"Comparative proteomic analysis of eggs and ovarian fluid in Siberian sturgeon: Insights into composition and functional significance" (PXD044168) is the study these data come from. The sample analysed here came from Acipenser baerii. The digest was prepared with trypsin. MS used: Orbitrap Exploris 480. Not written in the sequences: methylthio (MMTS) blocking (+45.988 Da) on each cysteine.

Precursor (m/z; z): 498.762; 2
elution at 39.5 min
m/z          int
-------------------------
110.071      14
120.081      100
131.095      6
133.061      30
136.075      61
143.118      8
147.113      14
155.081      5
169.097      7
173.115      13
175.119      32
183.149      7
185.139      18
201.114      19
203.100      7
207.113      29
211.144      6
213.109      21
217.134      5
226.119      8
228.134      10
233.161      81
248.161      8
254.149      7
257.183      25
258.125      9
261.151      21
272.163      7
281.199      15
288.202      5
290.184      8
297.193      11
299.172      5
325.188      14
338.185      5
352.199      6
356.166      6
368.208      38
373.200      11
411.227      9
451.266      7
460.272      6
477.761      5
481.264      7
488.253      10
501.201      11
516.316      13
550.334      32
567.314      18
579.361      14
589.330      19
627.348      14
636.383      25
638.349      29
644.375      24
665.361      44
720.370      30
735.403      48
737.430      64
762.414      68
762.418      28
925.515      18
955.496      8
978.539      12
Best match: AYPDVLYR, 99%
PTMs: none | Molecular formula: C47H69N11O13 | Calculated mass: 995.5076 Da | Share of listed intensity explained: 23% | Residues whose order the peaks leave open: A1-Y2
Fragment annotation:
- y1, 175.119
- y2, 338.185
- y3, 451.266
- y4, 550.334
- y5, 665.361
- y6, 762.414
- y6-NH3++, 373.200
- a2, 207.113
- immonium Y, 136.075